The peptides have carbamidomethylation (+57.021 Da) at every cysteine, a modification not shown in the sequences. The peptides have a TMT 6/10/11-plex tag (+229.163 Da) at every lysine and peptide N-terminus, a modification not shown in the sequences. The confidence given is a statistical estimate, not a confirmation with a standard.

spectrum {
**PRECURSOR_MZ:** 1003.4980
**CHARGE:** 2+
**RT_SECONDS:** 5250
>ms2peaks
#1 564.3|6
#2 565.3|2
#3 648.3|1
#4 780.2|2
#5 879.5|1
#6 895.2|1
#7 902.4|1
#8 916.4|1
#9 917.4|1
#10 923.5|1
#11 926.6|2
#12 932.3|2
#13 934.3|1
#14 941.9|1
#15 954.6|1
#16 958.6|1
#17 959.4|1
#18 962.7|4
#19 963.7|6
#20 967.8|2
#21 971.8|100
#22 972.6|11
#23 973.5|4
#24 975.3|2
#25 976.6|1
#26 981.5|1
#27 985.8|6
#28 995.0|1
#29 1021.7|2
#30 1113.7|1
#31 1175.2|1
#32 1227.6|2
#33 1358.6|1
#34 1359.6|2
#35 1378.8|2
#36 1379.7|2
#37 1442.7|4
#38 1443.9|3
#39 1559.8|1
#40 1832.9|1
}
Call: AM(ox)SIMNSFVTDIFER (85%)
Modifications: oxidation on M2; Theoretical neutral mass: 2004.9852 Da; Bond coverage: 2 of 14; Measured neutral mass: 2004.981 Da
Peak annotations: 564.3: y4; 565.3: y4 isotope; 962.7: b7-H2O; 963.7: b7-NH3; 1227.6: y10; 1442.7: b11; 1443.9: b11 isotope

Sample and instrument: The sample is from Mus musculus. Experimental condition: strain: embryonic stem cells; material: cells; extract: CAPTURE2.0 biotin pull-down (biotinylated dCas9 with MIR-targeting sgRNAs). enzyme=trypsin. Instrument: Orbitrap Eclipse; fragmentation: CID. Fragment masses are of low resolution, good to about 0.5 m/z.